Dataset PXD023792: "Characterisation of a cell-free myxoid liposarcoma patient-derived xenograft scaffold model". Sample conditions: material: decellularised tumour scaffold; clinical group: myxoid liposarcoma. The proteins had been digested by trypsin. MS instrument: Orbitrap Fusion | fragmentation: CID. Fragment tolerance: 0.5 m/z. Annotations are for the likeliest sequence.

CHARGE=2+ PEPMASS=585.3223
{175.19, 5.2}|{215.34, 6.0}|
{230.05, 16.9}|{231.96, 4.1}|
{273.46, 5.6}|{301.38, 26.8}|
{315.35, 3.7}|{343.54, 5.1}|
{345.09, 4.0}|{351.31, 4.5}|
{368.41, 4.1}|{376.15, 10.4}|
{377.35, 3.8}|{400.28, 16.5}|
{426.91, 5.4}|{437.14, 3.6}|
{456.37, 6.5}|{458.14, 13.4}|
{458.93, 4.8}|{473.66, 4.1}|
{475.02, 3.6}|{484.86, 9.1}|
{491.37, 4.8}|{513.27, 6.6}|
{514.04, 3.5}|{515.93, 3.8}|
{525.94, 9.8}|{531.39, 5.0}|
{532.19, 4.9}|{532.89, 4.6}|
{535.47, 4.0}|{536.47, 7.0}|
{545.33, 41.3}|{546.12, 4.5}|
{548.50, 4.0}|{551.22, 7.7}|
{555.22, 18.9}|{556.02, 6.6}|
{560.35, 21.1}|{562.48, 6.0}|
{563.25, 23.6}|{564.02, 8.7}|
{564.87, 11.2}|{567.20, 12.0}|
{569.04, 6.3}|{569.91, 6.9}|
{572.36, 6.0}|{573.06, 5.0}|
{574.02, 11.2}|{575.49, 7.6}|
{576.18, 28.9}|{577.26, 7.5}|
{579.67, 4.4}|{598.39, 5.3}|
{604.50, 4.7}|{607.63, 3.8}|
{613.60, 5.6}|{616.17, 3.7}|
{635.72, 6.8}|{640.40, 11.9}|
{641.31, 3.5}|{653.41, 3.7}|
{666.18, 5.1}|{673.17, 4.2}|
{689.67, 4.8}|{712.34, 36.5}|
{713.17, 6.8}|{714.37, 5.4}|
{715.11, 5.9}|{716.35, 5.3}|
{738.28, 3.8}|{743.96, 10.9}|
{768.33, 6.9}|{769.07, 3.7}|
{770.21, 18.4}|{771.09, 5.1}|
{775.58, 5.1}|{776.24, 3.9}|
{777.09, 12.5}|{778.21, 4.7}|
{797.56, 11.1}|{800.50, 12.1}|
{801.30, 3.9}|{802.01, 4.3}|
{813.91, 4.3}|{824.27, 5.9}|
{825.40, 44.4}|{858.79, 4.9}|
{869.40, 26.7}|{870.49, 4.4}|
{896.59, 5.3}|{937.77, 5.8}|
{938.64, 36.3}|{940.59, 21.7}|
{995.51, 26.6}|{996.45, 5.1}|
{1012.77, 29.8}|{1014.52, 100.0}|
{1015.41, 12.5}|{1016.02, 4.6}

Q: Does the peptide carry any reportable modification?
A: Yes: a TMT 6/10/11-plex tag on the N-terminus and methylthio (MMTS) blocking on C4.

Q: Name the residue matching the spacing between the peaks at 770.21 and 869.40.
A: A residue mass of 99.07, that of valine (V), matches the observed gap of 99.19.

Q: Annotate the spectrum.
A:
175.19: y1
400.28: b2
545.33: b3-H2O
563.25: b3
576.18: precursor-H2O(2+)
712.34: b4
713.17: b4+i
770.21: y6
771.09: y6+i
825.40: b5
869.40: y7
870.49: y7+i
938.64: b6
995.51: b7
996.45: b7+i

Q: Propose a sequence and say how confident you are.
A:
1. [+229.1629]-AVYC[+45.9877]IIGR, 99%

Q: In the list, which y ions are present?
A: y1, y6 and y7.